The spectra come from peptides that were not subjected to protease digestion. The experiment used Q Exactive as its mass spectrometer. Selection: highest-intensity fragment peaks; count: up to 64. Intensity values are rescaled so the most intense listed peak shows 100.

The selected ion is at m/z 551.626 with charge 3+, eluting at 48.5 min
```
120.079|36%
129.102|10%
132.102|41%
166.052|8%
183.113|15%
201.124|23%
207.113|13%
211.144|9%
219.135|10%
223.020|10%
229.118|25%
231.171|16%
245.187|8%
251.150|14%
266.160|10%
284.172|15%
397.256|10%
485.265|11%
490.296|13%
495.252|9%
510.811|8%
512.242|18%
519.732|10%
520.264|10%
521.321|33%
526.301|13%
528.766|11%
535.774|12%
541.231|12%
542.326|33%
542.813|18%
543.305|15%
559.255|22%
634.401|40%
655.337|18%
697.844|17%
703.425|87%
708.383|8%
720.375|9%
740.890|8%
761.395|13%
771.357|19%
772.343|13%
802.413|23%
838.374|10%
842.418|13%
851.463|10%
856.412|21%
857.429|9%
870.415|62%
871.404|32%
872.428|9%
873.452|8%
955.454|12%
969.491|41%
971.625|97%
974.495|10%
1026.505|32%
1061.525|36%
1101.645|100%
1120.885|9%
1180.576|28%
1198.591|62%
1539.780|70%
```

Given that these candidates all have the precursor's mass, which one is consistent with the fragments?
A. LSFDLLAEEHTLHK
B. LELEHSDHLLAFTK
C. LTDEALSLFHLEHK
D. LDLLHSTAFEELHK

Chosen: D (LDLLHSTAFEELHK). Matched b and y ions: 4 for A, 2 for B, 4 for C and 12 for D.

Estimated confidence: very strong
Interpreted peaks:
284.17	y2 +HK
397.26	y3 +L
526.30	y4 +E
655.34	y5 +E
802.41	y6 +F
873.45	y7 +A
974.50	y8 +T
1061.53	y9 +S
1198.59	y10 +H
1539.78	y13 +DLL
229.12	b2 +LD
851.46	b8
129.10	y1-H2O
266.16	y2-H2O
856.41	y7-NH3
1180.58	y10-H2O
761.40	y13-H2O(2+)
201.12	a2
120.08	imm F